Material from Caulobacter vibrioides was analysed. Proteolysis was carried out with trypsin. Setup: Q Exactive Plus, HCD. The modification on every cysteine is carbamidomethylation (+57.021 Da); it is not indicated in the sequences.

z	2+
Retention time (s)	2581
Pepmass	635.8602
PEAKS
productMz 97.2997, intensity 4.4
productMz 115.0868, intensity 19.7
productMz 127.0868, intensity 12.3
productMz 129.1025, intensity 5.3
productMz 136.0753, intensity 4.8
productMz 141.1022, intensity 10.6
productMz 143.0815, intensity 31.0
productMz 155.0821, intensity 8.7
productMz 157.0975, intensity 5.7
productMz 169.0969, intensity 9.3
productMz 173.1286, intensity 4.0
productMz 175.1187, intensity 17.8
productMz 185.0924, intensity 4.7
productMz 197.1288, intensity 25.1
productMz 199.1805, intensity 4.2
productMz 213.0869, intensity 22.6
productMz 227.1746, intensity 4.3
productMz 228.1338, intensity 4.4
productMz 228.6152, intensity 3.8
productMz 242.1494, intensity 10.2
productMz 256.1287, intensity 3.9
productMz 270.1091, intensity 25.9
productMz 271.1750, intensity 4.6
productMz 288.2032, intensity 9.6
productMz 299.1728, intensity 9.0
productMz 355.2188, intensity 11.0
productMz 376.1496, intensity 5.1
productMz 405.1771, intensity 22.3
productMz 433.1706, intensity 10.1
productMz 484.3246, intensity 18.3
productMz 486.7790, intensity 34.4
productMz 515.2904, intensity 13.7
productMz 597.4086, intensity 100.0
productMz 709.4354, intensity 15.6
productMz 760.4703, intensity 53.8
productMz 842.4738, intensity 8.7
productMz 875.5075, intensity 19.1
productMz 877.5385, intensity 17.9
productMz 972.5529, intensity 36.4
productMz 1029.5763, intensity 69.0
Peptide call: AAVGPDYPVIIR
Probability: 99%
Next best: none found
Elemental formula: C59H95N15O16; Precursor error: -1.8 ppm; Cleavages seen: 8 of 11; Observed mass: 1269.706 Da; Residues the ladder does not order: P8-I10
Marked peaks: a2 = 115.09; int. GP-CO = 127.09; int. VG-CO = 129.10; imm Y = 136.08; b2 = 143.08; int. GP = 155.08; int. VG = 157.10; y1 = 175.12; int. PD-CO = 185.09; int. PV = 197.13; int. II-CO = 199.18; int. PD = 213.09; int. II = 227.17; int. AVG = 228.13; b3 = 242.15; int. GPD = 270.11; y2-NH3 = 271.18; y2 = 288.20; b4 = 299.17; int. PDY = 376.15; int. GPDY = 433.17; y8 2+ = 486.78; y9 2+ = 515.29; y5 = 597.41; y6 = 760.47; y7 = 875.51; y8 = 972.55; y9 = 1029.58